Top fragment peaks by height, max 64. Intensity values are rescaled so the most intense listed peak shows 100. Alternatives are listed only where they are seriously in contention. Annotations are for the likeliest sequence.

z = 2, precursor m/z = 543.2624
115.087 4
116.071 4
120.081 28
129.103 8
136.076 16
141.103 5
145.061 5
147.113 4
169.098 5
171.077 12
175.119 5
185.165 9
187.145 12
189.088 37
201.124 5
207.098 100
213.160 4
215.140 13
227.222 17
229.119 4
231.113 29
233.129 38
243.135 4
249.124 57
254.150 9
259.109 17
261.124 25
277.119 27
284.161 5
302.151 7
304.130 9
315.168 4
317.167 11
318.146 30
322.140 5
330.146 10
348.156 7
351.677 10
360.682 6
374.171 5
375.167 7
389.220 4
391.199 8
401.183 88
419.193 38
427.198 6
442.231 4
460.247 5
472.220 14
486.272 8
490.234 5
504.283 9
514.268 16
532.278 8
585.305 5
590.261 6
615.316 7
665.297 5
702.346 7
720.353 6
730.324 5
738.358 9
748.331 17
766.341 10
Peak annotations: 207.098 y2 +TS | 277.119 b2 +EF | 348.156 b3 +A | 665.297 b6 +PYG | 766.341 b7 +T | 189.088 y2-H2O | 720.353 y7-H2O | 259.109 b2-H2O | 330.146 b3-H2O | 427.198 b4-H2O | 590.261 b5-H2O | 748.331 b7-H2O | 249.124 a2 | 141.103 internal AP-CO | 169.098 internal AP | 187.145 internal TI-CO | 215.140 internal TI | 233.129 internal PY-CO | 261.124 internal PY | 304.130 internal YGT-H2O | 318.146 internal PYG | 322.140 internal YGT | 419.193 internal PYGT | 532.278 internal PYGTI | 120.081 immonium F | 136.076 immonium Y
Putative peptide: EFAPYGTITS
Conf.: 99%
Mods: none | Calculated mass: 1084.5077 Da | Mass error: +2.4 ppm | Matched intensity: 59% | Bond coverage: 5 of 9 | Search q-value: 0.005 | Stretches of unproven order: E1-F2, P4-G6, T9-S10

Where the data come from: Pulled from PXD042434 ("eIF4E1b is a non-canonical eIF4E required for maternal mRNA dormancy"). Derived from Danio rerio. The proteins were cleaved with trypsin. The technique used to fragment the peptides was HCD.